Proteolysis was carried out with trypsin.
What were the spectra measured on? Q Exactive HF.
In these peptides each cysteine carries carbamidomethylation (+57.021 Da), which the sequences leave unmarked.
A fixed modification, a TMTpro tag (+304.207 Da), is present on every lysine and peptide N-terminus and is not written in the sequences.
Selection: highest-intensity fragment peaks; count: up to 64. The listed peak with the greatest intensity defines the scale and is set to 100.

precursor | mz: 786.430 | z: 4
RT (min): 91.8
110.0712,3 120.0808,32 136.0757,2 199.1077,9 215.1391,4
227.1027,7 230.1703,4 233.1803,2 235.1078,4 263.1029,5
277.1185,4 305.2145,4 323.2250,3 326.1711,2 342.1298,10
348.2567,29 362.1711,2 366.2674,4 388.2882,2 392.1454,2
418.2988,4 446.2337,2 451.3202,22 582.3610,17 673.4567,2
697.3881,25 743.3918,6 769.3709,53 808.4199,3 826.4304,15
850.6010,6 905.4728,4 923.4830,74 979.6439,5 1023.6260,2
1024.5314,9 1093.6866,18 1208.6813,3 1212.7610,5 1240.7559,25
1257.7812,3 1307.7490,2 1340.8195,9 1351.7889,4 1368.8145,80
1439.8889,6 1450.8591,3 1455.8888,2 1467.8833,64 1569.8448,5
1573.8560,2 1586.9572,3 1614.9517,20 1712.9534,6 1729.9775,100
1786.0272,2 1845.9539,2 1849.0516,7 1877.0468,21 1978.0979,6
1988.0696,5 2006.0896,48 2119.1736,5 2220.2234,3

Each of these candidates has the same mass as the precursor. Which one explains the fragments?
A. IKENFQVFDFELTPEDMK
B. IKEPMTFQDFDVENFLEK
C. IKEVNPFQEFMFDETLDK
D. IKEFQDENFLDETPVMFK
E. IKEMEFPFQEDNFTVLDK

The peptide is IKENFQVFDFELTPEDMK (A).

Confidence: 0.99
Assignments: y1 +K = 451.3202, y2 +M = 582.3610, y3 +D = 697.3881, y4 +E = 826.4304, y5 +P = 923.4830, y6 +T = 1024.5314, b1 +I = 418.2988, b2 +K = 850.6010, b3 +E = 979.6439, b4 +N = 1093.6866, b5 +F = 1240.7559, b6 +Q = 1368.8145, b7 +V = 1467.8833, b8 +F = 1614.9517, b9 +D = 1729.9775, b10 +F = 1877.0468, b11 +E = 2006.0896, b12 +L = 2119.1736, b13 +T = 2220.2234, y4-H2O = 808.4199, y5-H2O = 905.4728, b6-NH3 = 1351.7889, b7-NH3 = 1450.8591, b9-NH3 = 1712.9534, b11-H2O = 1988.0696, a5 = 1212.7610, a6 = 1340.8195, a7 = 1439.8889, a8 = 1586.9572, a10 = 1849.0516, a11 = 1978.0979, TP internal = 199.1077, LT internal = 215.1391, PE internal = 227.1027, FD-CO internal = 235.1078, FD internal = 263.1029, FE internal = 277.1185, PED internal = 342.1298, VFD internal = 362.1711, DFE internal = 392.1454, immonium F = 120.0808, cleaved tag = 305.2145